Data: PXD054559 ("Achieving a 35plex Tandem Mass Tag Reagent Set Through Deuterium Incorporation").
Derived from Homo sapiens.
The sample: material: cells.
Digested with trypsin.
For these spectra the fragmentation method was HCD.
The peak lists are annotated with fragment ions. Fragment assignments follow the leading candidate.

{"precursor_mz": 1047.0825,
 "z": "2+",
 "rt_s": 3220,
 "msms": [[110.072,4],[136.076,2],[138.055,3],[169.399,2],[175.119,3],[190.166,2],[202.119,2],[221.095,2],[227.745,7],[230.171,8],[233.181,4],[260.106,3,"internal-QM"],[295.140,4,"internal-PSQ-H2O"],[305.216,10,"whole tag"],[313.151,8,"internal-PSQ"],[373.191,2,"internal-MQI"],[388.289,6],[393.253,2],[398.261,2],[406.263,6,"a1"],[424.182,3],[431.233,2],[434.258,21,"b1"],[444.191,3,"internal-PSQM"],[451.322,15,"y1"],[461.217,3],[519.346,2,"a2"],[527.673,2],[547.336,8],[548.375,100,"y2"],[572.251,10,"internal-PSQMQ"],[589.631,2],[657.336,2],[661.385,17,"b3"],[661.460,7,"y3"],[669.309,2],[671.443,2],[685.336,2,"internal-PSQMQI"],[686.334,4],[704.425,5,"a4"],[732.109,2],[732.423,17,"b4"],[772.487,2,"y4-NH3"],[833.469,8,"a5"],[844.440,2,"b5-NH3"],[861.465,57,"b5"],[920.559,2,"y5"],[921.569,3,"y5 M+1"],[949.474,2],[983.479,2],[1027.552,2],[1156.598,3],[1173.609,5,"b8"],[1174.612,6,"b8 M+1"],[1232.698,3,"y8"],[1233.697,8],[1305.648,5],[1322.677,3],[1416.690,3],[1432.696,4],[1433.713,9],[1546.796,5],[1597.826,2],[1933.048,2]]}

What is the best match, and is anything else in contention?
* [+304.2071]-ELNAEPSQMQIPK[+304.2071] (0.99)

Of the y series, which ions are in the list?
y1, y2, y3, y5 and y8.

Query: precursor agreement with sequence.
The calculated m/z comes out at 1047.0815, for an error of +1.0 ppm.